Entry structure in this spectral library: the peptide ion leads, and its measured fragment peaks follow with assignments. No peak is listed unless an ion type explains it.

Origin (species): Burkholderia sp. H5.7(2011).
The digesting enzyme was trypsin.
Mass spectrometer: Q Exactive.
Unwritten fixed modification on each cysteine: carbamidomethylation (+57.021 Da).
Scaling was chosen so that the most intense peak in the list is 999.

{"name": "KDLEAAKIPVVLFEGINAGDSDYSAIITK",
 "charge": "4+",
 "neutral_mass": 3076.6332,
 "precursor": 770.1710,
 "peakList": [[215.139, 198, "internal IT"], [248.162, 558, "y2"], [272.163, 225, "internal SAI"], [296.197, 272, "internal PVV"], [334.140, 233, "internal FEG"], [361.245, 479, "y3"], [409.280, 228, "internal IPVV"], [474.327, 269, "y4"], [533.320, 136, "b10^2"], [545.367, 135, "y5"], [582.851, 267, "b11^2"], [628.330, 357, "b6"], [632.401, 739, "y6"], [639.397, 458, "b12^2"], [756.424, 115, "b7"], [777.447, 245, "b14^2"], [795.464, 685, "y7"], [797.451, 127, "b15-17^2"], [805.961, 999, "b15^2"], [851.496, 131, "b8-18"], [862.496, 288, "b16^2"], [869.514, 534, "b8"], [910.494, 588, "y8"], [919.518, 243, "b17^2"], [997.525, 524, "y9"], [1112.546, 320, "y10"], [1169.575, 879, "y11"], [1240.612, 235, "y12"], [1277.792, 136, "b12"], [1354.652, 114, "y13"]]}
ID confidence: 99%

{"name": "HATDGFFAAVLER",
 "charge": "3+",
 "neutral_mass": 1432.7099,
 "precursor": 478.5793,
 "peakList": [[110.072, 102, "imm. H"], [120.081, 987, "imm. F"], [143.118, 999, "internal AV-28"], [171.113, 173, "internal AV"], [175.120, 165, "y1"], [209.104, 92, "b2"], [304.163, 77, "y2"], [417.246, 251, "y3"], [482.198, 121, "b5"], [516.316, 253, "y4"], [587.354, 389, "y5"], [601.273, 105, "a6"], [611.259, 55, "b6-18"], [629.269, 384, "b6"], [658.389, 322, "y6"], [776.337, 168, "b7"], [805.463, 59, "y7"]]}
ID confidence: 99%

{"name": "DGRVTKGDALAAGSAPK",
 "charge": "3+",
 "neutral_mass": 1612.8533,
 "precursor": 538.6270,
 "peakList": [[129.103, 425, "y1-18"], [147.113, 193, "y1"], [157.134, 136, "internal AL-28"], [185.129, 83, "internal AL"], [226.156, 209, "y2-18"], [244.094, 68, "internal GDA"], [244.166, 999, "y2"], [287.136, 68, "internal AAGS"], [315.204, 114, "y3"], [329.158, 71, "b3"], [348.694, 75, "b7-18^2"], [357.700, 102, "b7^2"], [415.211, 323, "b8^2"], [428.223, 165, "b4"], [450.730, 208, "b9^2"], [459.259, 255, "y5"], [500.282, 80, "y16^3"], [507.273, 103, "b10^2"], [529.278, 289, "b5"], [530.294, 572, "y6"], [542.792, 82, "b11^2"], [601.331, 887, "y7"], [641.334, 108, "b14-18^2"], [657.370, 160, "b6"], [714.410, 304, "y8"], [785.447, 174, "y9"], [829.419, 170, "b8"], [900.465, 150, "b9"], [957.507, 79, "y11"]]}
ID confidence: 99%

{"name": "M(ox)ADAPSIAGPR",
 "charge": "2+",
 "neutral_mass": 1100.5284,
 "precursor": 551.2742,
 "peakList": [[86.097, 686, "imm. L/I"], [175.119, 224, "y1"], [191.085, 373, "a2"], [219.080, 373, "b2"], [329.193, 453, "y3"], [334.107, 292, "b3"], [349.202, 129, "y7^2"], [400.231, 166, "y4"], [519.272, 158, "precursor-64^2"], [697.400, 999, "y7"], [768.436, 385, "y8"], [883.466, 434, "y9"]]}
ID confidence: 99%